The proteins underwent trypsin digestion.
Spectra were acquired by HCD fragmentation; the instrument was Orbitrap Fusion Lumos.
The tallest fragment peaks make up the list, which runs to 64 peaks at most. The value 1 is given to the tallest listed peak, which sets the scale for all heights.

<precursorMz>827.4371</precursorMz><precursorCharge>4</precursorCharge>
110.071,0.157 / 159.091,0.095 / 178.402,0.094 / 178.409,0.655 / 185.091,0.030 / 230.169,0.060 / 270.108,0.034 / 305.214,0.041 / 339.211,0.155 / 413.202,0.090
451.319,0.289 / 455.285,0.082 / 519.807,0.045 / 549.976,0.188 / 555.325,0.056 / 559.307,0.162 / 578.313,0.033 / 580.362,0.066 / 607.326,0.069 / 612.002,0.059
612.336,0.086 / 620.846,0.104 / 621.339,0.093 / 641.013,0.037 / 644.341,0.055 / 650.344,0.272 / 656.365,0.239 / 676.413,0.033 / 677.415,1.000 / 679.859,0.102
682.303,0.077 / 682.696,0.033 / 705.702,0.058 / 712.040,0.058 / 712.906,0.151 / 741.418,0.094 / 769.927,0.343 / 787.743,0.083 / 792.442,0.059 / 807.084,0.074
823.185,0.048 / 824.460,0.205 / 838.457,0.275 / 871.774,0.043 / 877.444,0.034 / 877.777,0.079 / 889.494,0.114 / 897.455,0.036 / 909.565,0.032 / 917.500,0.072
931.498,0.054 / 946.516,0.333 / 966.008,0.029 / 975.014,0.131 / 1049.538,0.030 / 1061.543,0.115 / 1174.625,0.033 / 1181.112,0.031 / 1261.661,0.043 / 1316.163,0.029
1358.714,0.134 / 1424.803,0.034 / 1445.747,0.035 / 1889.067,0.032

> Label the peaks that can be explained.
immonium H = 110.071; immonium W = 159.091; internal SP = 185.091; internal DGP = 270.108; cleaved tag = 305.214; y3 2+ = 339.211; internal PSLD = 413.202; y1 = 451.319; b3 2+ = 455.285; b4 2+ = 519.807; b5 2+ = 555.325; b11 3+ = 559.307; y2 = 580.362; b6-NH3 2+ = 612.336; b6 2+ = 620.846; b12 3+ = 621.339; b13 3+ = 650.344; b7 2+ = 656.365; y3 = 677.415; y10 2+ = 679.859; b14 3+ = 682.696; b8 2+ = 712.906; b9 2+ = 741.418; b10 2+ = 769.927; b17 3+ = 787.743; y4 = 792.442; precursor-NH3 4+ = 823.185; b11 2+ = 838.457; b20 3+ = 877.444; b20 3+ isotope = 877.777; y5 = 889.494; b3 = 909.565; b12 2+ = 931.498; y6 = 946.516; b13-H2O 2+ = 966.008; b13 2+ = 975.014; y7 = 1061.543; y8 = 1174.625; b17 2+ = 1181.112; y9 = 1261.661; y10 = 1358.714; b8 = 1424.803; y11 = 1445.747

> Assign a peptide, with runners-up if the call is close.
(tmtpro)-GK(tmtpro)DEAMAIGGHWSPSLDGPDPEK(tmtpro), probability 0.98